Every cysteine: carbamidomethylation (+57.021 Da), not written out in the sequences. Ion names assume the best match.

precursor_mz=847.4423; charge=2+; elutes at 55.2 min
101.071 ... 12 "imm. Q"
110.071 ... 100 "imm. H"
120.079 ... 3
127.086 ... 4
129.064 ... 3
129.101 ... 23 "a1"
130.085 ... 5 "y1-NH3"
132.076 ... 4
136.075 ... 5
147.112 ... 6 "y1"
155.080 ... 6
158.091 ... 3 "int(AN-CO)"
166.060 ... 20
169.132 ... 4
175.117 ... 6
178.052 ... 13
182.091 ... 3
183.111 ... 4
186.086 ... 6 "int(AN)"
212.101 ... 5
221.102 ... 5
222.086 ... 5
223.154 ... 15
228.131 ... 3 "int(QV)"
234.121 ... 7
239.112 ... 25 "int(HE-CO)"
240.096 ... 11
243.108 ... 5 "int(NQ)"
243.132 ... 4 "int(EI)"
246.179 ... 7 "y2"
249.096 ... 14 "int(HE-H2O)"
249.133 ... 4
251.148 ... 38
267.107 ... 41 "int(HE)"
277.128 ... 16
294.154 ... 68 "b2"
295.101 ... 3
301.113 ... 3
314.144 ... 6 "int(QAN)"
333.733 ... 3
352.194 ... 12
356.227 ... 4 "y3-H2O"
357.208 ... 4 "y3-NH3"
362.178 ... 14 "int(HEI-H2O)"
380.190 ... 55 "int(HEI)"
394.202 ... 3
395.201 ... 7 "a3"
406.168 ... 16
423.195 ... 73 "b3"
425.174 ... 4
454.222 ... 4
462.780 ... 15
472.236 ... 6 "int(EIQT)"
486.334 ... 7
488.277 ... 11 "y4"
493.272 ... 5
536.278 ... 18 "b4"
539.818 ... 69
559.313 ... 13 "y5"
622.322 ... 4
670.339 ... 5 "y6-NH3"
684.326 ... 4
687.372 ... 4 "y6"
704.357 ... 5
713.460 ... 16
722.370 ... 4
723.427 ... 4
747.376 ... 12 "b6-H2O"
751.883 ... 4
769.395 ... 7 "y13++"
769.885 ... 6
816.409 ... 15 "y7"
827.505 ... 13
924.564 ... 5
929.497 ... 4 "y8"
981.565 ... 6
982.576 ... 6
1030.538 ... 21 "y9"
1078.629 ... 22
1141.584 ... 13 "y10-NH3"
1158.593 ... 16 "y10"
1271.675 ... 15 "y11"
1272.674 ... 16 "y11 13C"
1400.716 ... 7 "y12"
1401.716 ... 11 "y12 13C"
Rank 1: [+43.0058]-IHEIQTIEQANQVK (prob. 90%)
Mods: carbamylation on the N-terminus
Calculated mass: 1692.8795 Da
Mass error: -5.6 ppm
Bonds covered: 12 of 13
Protein match: Large ribosomal subunit protein bL9 (rplI, Q9X8U5)
Position in protein: 56-69
Observed mass: 1692.870 Da

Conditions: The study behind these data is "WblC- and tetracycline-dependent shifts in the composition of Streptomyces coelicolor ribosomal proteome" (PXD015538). The sample is from Streptomyces coelicolor A3(2). The sample: strain: A3(2); material: 70S ribosome fraction; genotype: wblC deletion mutant; treatment: tetracycline; dose: 0.25 µg/ml; time: 2 h. Proteins were cut into peptides with trypsin. Fragment spectra were generated by HCD and measured on Q Exactive.